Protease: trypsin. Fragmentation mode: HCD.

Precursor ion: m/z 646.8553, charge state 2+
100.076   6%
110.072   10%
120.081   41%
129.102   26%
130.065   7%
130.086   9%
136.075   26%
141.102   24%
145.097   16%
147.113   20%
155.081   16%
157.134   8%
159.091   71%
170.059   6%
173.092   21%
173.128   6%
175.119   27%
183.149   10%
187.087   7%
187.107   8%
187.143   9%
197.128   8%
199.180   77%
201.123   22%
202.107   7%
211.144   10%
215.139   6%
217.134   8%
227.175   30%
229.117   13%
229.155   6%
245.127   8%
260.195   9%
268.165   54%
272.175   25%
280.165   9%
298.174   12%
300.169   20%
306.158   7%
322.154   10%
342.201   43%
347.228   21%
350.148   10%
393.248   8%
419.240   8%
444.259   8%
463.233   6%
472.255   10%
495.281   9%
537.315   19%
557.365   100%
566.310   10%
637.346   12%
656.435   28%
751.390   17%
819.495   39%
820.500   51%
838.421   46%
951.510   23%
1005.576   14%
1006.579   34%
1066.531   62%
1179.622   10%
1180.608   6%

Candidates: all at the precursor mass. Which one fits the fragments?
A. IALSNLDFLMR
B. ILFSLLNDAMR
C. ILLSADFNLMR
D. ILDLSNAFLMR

Answer: D (ILDLSNAFLMR). How many b and y ions match? 5 for A, 5 for B, 6 for C and 12 for D.

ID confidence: 0.99
Fragment annotation: 120.081 (imm(F)), 175.119 (y1), 199.180 (a2), 227.175 (b2), 306.158 (y2), 342.201 (b3), 419.240 (y3), 463.233 (AFLM internal), 566.310 (y4), 637.346 (y5), 751.390 (y6), 838.421 (y7), 951.510 (y8), 1066.531 (y9), 1179.622 (y10)
Probable second peptide in the scan: ATLWYVPLSLK (2+), giving 147.113 (y1), 173.092 (b2), 260.195 (y2), 347.228 (y3), 472.255 (b4), 557.365 (y5), 656.435 (y6), 819.495 (y7), 1005.576 (y8)